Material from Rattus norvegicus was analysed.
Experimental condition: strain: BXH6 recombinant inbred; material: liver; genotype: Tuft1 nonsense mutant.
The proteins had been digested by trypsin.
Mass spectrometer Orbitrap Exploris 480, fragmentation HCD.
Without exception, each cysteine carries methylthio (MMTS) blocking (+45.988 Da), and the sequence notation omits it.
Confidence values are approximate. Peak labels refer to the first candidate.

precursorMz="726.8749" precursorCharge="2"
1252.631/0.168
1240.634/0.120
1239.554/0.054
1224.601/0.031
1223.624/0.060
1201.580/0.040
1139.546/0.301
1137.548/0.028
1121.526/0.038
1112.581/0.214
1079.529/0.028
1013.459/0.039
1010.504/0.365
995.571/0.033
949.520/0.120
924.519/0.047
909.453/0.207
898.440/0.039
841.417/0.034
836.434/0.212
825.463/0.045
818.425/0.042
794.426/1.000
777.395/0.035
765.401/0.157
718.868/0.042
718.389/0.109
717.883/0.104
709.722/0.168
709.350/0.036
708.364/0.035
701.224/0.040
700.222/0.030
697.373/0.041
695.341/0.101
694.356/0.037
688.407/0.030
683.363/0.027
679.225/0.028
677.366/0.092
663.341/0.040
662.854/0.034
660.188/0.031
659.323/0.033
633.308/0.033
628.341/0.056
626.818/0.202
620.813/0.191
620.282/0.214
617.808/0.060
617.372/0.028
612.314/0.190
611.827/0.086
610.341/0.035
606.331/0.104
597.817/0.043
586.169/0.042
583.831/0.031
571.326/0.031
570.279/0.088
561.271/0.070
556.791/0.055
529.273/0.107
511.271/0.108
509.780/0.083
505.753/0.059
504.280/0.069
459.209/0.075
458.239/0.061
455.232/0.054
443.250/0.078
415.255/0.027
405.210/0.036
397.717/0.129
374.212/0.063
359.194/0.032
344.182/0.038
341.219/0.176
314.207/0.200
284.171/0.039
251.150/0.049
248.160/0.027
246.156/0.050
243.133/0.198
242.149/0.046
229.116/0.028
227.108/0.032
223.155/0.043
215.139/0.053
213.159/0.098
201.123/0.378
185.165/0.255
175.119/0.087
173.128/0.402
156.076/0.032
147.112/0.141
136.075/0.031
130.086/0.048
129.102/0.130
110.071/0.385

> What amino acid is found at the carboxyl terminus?
Arginine [R].

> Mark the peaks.
y_1 +R (175.119); y_2 +A (246.156); y_3 +Q (374.212); y_4 +H (511.271); y_5 +V (610.341); y_6 +S (697.373); y_7 +P (794.426); y_7²⁺ (397.717); y_8 +D (909.453); y_8²⁺ (455.232); y_9 +T (1010.504); y_9²⁺ (505.753); y_10 +E (1139.546); y_10²⁺ (570.279); y_11 +L (1252.631); y_11²⁺ (626.818); y_12²⁺ +I (683.363); b_2 +SI (201.123); b_3 +L (314.207); b_4 +E (443.250); b_6 +TD (659.323); b_10 (1079.529); y_7-NH3 (777.395); y_10-H2O (1121.526); y_10-H2O²⁺ (561.271); y_11-H2O²⁺ (617.808); a_2 (173.128); a_4 (415.255); internal-LE-CO (215.139); internal-LE (243.133); internal-LET (344.182); internal-LETD (459.209); imm H (110.071)

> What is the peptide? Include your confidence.
SILETDPSVHQAR (prob. 0.99)
Probably co-isolated: VIQYLAHVASSHK (2+, m/z 726.90): y_1 (147.112); b_2 (213.159); y_2 (284.171); b_3 (341.219); y_4 (458.239); b_4 (504.280); y_5 (529.273); y_6 (628.341); b_6 (688.407); y_7 (765.401); b_7 (825.463); y_8 (836.434); y_9 (949.520); b_9 (995.571); y_10 (1112.581)